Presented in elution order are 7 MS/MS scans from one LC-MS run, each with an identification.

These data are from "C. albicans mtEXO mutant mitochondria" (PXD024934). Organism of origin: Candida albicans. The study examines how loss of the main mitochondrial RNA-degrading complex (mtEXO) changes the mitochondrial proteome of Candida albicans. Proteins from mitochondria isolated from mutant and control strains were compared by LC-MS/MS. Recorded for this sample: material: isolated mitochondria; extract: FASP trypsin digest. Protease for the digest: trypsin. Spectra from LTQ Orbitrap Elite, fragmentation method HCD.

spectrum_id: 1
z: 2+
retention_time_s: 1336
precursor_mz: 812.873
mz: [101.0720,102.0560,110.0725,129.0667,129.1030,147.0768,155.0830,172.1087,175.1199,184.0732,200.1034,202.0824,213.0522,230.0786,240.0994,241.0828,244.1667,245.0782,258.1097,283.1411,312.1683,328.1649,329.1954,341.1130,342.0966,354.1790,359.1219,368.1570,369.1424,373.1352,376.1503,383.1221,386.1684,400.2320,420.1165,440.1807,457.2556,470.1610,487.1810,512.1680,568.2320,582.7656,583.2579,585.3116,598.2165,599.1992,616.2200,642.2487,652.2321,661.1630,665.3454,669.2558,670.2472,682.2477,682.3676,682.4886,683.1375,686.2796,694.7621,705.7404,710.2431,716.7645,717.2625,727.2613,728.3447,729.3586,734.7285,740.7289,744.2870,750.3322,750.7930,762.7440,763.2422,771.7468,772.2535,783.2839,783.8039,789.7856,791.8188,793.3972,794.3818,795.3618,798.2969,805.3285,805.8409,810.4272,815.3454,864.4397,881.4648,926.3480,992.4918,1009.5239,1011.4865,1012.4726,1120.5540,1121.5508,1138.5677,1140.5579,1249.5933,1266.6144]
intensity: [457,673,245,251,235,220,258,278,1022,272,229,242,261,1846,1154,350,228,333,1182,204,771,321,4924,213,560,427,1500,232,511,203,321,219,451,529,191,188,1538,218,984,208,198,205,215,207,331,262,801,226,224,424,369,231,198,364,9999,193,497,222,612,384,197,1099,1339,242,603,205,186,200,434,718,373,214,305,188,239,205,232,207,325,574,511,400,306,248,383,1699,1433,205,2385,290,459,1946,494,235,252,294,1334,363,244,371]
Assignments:
mz,ion
101.07,imm. Q
102.06,imm. E
129.07,int. GA
155.08,int. PG
172.11,int. QA-CO
175.12,y1
200.10,int. QA
202.08,a2
213.05,b2-NH3
230.08,b2
240.10,int. EQ-H2O
245.08,int. DE
258.11,int. EQ
283.14,int. PQG
312.17,y3-NH3
328.16,int. QAQ
329.20,y3
341.11,b3-H2O
342.10,b3-NH3
354.18,int. QPQ
359.12,b3
368.16,int. QEQ-H2O
373.14,int. DEQ
386.17,int. QEQ
400.23,y4
457.26,y5
487.18,b4
585.31,y6
598.22,b5-H2O
599.20,b5-NH3
616.22,b5
665.35,y7-NH3
682.37,y7
727.26,b6-NH3
744.29,b6
793.40,y8-NH3
798.30,b7-NH3
810.43,y8
864.44,y9-NH3
881.46,y9
926.35,b8-NH3
992.49,y10-NH3
1009.52,y10
1120.55,y11-H2O
1121.55,y11-NH3
1138.57,y11
1249.59,y12-NH3
Match: NDEQEQAQPQGAPGR
Confidence: 99%
Elemental formula: C64H101N23O27
Bonds covered: 12 of 14
Precursor neutral mass: 1623.731 Da

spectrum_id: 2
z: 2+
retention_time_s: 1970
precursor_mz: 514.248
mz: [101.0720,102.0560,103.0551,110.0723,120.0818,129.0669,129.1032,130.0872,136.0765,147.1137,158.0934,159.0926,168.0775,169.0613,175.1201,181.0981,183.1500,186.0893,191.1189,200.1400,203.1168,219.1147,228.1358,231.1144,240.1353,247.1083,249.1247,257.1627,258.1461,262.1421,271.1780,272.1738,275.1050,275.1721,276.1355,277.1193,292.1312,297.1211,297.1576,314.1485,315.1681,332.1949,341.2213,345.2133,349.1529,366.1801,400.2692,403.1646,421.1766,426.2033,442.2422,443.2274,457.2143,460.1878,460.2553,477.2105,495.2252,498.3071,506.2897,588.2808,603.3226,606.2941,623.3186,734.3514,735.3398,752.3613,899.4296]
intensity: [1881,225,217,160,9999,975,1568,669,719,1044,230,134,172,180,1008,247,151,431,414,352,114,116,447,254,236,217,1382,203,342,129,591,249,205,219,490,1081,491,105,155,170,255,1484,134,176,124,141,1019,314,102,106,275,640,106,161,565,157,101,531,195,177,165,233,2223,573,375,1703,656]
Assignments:
mz,ion
101.07,a2
102.06,imm. E
120.08,imm. F
129.07,b2
129.10,y1-H2O
130.09,y1-NH3
136.08,imm. Y
147.11,y1
158.09,int. QG-CO
186.09,int. QG
191.12,int. AF-CO
219.11,int. AF
249.12,int. FE-CO
257.16,y2-H2O
258.15,y2-NH3
275.17,y2
276.14,b3
277.12,int. FE
292.13,int. YQ
314.15,int. QGQ
315.17,y3-NH3
332.19,y3
349.15,int. YQG
403.16,int. EYQ-H2O
421.18,int. EYQ
442.24,y4-H2O
443.23,y4-NH3
460.26,y4
477.21,int. YQGQ
606.29,y5-NH3
623.32,y5
734.35,y6-H2O
735.34,y6-NH3
752.36,y6
899.43,y7
Match: GAFEYQGQK
Confidence: 99%
Elemental formula: C46H66N12O15
Bonds covered: 7 of 8
Precursor neutral mass: 1026.481 Da

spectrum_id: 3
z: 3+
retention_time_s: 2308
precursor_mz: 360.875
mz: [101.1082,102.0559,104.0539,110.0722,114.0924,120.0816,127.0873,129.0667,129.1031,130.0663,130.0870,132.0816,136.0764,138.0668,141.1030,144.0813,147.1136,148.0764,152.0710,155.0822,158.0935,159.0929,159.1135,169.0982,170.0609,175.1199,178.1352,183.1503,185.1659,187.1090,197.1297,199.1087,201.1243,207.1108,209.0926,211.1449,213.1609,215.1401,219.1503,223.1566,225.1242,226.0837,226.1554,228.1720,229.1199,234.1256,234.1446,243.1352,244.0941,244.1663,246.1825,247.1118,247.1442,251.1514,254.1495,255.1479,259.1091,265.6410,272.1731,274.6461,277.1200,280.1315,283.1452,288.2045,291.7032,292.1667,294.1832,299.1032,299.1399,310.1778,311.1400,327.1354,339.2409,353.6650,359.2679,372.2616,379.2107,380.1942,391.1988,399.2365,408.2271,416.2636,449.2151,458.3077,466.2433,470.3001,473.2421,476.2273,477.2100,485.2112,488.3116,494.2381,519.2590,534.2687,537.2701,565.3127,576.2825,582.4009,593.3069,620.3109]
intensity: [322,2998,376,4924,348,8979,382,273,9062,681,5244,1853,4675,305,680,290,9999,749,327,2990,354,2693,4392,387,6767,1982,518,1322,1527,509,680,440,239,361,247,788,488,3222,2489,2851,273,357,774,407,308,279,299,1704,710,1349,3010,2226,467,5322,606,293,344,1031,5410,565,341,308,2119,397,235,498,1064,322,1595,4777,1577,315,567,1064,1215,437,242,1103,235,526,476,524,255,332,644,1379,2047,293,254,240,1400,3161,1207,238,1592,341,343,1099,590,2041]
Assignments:
mz,ion
101.11,imm. K
102.06,imm. E
110.07,imm. H
129.10,y1-H2O
130.09,y1-NH3
147.11,y1
223.16,a2
228.17,y2-H2O
246.18,y2
251.15,b2
359.27,y3
380.19,b3
466.24,a4
470.30,y4-H2O
476.23,b4-H2O
477.21,b4-NH3
488.31,y4
494.24,b4
565.31,a5
576.28,b5-NH3
593.31,b5
Match: HLENVEIVK
Confidence: 99%
Elemental formula: C48H81N13O15
Bonds covered: 7 of 8
Precursor neutral mass: 1079.603 Da

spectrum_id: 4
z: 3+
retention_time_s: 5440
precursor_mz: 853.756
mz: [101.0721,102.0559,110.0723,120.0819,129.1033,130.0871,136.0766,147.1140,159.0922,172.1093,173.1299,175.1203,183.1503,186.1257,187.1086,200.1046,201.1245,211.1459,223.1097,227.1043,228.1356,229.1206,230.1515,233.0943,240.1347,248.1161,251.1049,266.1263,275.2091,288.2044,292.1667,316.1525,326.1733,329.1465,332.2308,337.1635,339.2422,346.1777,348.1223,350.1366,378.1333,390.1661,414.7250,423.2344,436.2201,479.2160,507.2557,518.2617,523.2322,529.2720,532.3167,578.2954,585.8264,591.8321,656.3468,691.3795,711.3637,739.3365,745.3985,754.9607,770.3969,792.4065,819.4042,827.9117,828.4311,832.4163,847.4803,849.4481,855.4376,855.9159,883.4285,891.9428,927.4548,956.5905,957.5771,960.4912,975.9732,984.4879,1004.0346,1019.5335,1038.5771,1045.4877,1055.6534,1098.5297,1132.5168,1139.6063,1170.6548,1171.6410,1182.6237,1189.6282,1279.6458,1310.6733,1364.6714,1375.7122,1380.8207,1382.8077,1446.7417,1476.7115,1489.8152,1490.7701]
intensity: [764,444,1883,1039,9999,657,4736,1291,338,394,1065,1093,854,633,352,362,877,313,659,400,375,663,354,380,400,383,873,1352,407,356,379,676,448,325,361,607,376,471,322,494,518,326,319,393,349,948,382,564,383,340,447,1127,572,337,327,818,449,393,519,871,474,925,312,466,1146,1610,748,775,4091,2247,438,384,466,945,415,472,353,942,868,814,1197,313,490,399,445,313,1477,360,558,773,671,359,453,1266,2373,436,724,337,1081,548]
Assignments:
mz,ion
101.07,imm. Q
110.07,imm. H
136.08,imm. Y
175.12,y1
223.11,a2
233.09,b2-H2O
251.10,b2
316.15,int. SLD
346.18,b3-H2O
414.73,y8 2+
436.22,y4
479.22,b4
507.26,y5
578.30,y6
691.38,y7
711.36,y14-NH3 2+
770.40,y15 2+
819.40,y16-NH3 2+
827.91,y16 2+
828.43,y8
883.43,y17-NH3 2+
891.94,y17 2+
927.45,y18 2+
975.97,y19-NH3 2+
984.49,y19 2+
1038.58,y10
1098.53,y21 2+
1139.61,y11
1310.67,y13
Match: YSLDINAQDTQGNTPLHLAASSSR
Confidence: 99%
Elemental formula: C107H171N33O40
Bonds covered: 17 of 23
Precursor neutral mass: 2558.246 Da

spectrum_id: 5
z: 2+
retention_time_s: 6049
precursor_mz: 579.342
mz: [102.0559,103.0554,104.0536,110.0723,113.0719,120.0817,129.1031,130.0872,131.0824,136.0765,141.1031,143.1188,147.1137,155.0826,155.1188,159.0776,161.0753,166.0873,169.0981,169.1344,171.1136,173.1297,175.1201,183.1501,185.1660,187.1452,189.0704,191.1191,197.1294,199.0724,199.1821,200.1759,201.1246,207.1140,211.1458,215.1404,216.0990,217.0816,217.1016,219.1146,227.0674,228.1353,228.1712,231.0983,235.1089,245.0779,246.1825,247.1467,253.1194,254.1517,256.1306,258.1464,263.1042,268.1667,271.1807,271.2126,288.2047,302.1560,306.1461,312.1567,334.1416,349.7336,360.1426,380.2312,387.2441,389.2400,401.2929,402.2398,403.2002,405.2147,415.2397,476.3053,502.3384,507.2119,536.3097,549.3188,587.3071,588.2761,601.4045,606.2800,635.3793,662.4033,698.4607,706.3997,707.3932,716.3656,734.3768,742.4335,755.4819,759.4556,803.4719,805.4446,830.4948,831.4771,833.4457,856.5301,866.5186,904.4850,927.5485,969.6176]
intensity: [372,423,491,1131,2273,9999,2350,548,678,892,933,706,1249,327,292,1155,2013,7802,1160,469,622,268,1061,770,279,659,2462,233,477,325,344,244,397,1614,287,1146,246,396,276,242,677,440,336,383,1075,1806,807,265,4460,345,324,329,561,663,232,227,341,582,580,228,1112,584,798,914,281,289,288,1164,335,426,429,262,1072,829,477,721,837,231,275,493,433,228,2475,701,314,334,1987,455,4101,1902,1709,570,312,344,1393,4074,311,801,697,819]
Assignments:
mz,ion
104.05,imm. M
161.08,a2
175.12,y1
189.07,b2
254.15,int. GPV
256.13,int. TGP
271.18,y2-NH3
288.20,y2
302.16,b3
349.73,y6 2+
401.29,y3
403.20,b4
476.31,y9-H2O 2+
502.34,y4
601.40,y5
698.46,y6
755.48,y7
856.53,y8
969.62,y9
Match: GMLTGPVTILR
Confidence: 99%
Elemental formula: C51H92N14O14S
Bonds covered: 9 of 10
Precursor neutral mass: 1156.669 Da
Probably co-isolated: KVTEEFVASF, 2+, precursor 578.80. Ions: y1 166.09, b2 228.17, y2 253.12, b5 587.31, b6 734.38, b7 833.45, b8 904.49

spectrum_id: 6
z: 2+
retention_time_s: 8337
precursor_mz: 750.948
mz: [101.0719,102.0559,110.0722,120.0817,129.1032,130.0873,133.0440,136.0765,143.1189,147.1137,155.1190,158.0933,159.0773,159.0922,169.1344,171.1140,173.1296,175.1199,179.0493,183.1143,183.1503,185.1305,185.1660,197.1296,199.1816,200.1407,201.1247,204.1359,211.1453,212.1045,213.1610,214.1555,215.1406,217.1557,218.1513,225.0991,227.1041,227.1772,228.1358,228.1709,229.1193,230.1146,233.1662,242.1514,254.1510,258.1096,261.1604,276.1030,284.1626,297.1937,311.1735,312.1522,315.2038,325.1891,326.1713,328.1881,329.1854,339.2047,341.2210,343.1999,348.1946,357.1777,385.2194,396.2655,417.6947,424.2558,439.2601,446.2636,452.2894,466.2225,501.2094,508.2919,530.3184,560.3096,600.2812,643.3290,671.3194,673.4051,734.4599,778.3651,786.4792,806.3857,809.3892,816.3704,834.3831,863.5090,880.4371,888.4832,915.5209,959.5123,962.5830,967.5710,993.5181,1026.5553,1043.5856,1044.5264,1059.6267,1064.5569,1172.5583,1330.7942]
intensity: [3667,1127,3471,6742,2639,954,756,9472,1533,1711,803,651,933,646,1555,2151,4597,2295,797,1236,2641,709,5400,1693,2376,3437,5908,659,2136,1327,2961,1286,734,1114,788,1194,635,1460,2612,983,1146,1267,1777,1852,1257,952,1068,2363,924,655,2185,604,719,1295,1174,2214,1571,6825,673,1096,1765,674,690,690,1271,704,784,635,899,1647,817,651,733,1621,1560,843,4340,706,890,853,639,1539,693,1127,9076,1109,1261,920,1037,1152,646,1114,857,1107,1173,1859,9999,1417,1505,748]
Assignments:
mz,ion
102.06,imm. E
136.08,imm. Y
143.12,a2
158.09,y1-NH3
171.11,b2
175.12,y1
200.14,a3
212.10,int. AGT-H2O
228.14,b3
230.11,int. AGT
311.17,b4-H2O
326.17,int. PVE
329.19,b4
343.20,int. AGTL
424.26,b5-H2O
439.26,int. LPVE
508.29,y4
530.32,y9 2+
734.46,y6
863.51,y7
962.58,y8
1059.63,y9
1330.79,y12
Match: VAGTLPVEIIYGLR
Confidence: 99%
Elemental formula: C70H117N17O19
Bonds covered: 9 of 13
Precursor neutral mass: 1499.881 Da
Probably co-isolated: LVDIYASADQLAIANYFTHK, 3+, precursor 751.73. Ions: y1 147.11, b2 213.16, b3 328.19, y3 385.22, y7 880.44, y8 993.52, y9 1064.56

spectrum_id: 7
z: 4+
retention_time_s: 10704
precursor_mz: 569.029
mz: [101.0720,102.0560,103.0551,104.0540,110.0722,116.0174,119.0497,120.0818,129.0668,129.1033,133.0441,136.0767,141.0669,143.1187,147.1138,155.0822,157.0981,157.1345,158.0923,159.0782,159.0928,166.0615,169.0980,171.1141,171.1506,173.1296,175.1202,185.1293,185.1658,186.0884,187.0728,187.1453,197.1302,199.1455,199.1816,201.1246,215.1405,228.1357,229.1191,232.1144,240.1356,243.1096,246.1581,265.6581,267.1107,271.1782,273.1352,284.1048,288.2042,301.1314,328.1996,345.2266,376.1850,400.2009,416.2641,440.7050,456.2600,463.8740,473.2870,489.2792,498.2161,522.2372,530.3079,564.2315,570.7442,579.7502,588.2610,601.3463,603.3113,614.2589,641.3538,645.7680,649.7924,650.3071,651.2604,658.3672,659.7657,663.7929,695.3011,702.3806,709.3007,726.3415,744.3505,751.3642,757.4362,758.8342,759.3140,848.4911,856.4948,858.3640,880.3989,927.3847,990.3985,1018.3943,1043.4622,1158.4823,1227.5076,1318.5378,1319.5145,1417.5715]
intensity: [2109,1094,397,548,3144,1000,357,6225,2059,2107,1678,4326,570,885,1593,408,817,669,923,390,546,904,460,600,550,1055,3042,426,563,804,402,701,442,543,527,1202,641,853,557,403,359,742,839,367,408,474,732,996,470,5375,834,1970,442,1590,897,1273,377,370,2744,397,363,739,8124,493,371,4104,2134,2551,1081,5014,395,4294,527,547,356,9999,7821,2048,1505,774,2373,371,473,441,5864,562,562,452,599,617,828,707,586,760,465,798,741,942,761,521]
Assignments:
mz,ion
101.07,int. GA-CO
102.06,imm. E
110.07,imm. H
129.07,int. GA
129.10,int. VG-CO
133.04,imm. C(cam)
136.08,imm. Y
143.12,int. GL-CO
157.10,int. VG
158.09,y1-NH3
171.11,int. GL
171.15,int. VV-CO
175.12,y1
186.09,int. GAG
199.15,int. VV
228.14,int. VGA
243.11,int. GAGG
265.66,y6 2+
267.11,int. HE
271.18,y2-NH3
273.14,a2
288.20,y2
301.13,b2
328.20,y3-NH3
345.23,y3
376.19,b6 2+
400.20,b3
416.26,y4
440.71,b7 2+
456.26,y5-NH3
473.29,y5
522.24,b8 2+
530.31,y6
570.74,b9-H2O 2+
579.75,b9 2+
601.35,y7
658.37,y8
659.77,b10 2+
709.30,b11 2+
751.36,b6
757.44,y9
758.83,b12 2+
880.40,b7
1043.46,b8
1158.48,b9
Match: YHVVDHEYDC(cam)VVVGAGGAGLR
Confidence: 99%
Elemental formula: C99H149N29O31S
Bonds covered: 17 of 20
Precursor neutral mass: 2272.087 Da